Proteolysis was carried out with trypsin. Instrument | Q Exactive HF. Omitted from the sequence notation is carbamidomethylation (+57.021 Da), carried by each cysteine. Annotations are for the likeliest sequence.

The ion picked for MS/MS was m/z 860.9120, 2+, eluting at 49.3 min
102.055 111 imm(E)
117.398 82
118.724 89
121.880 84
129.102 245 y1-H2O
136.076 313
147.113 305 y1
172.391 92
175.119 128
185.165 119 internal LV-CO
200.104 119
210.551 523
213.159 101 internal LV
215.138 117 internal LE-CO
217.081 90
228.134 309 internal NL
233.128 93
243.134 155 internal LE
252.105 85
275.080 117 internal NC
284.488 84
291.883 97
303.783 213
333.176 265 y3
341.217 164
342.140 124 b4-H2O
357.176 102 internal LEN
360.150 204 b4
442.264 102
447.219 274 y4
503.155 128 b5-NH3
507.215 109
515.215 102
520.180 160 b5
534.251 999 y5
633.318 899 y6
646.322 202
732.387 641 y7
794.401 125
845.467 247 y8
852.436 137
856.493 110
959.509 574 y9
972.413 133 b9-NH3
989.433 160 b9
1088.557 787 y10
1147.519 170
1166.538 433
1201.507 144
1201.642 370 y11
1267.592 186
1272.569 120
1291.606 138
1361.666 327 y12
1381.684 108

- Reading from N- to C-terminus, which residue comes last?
  Lysine [K].

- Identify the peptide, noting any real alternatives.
  * SGTNCLENLVVSNGEK - 0.99

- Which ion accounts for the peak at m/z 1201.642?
  m/z 1201.642 is y11: the last 11 residues (LENLVVSNGEK), charge 1+.

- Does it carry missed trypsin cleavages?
  None present.

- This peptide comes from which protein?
  Brefeldin A-inhibited guanine nucleotide-exchange protein 1-like (LOC116287893, A0A6P8H241, Actinia tenebrosa), residues 1606 to 1621.